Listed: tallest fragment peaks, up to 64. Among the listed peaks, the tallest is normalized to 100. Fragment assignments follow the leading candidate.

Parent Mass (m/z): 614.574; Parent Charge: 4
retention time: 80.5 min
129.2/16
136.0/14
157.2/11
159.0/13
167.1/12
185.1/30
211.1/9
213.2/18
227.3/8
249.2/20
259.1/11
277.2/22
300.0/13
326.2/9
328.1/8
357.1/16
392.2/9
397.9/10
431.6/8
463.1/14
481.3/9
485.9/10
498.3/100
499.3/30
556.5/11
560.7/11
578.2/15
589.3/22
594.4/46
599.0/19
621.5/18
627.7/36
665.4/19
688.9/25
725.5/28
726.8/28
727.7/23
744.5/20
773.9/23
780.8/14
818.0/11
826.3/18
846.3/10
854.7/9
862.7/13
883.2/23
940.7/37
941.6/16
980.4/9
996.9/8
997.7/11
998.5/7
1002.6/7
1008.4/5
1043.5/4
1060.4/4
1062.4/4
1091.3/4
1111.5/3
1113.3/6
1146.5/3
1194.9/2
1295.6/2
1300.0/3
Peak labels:
y4: 498.3
y6 +NI: 725.5
y7 +H: 862.7
y10++ +GVT: 560.7
y13++ +VIR: 744.5
y14++ +Y: 826.3
y15++ +N: 883.2
y15+++: 589.3
y16++ +D: 940.7
y16+++: 627.7
y17++ +L: 996.9
y17+++: 665.4
b2 +M[+15.9949]E: 277.2
b3 +D: 392.2
b4 +A: 463.1
y1-H2O: 157.2
y4-NH3: 481.3
y5-NH3: 594.4
b2-H2O: 259.1
a2: 249.2
immonium Y: 136.0
y4 isotope: 499.3
Putative peptide: M[+15.9949]EDALDNYVIRGVTHNIPLLR [0.99]
Molecular formula: C107H175N31O33S
Calculated mass: 2454.2689 Da
Bond coverage: 11 of 20
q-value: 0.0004
Protein's organism: Xenopus laevis
Observed mass: 2454.267 Da
Residues whose order the peaks leave open: M1-E2, V9-R11, G12-T14, N16-I17, P18-R21

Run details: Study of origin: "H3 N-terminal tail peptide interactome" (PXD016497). The analysed material came from Xenopus laevis. Sample details: material: egg extract; extract: biotinylated H3.3 N-terminal tail peptide pull-down, streptavidin beads. Cleaved with trypsin. Fragmentation was carried out by HCD, with Orbitrap Fusion as the instrument. The fragment scans are low resolution (about ±0.5 m/z).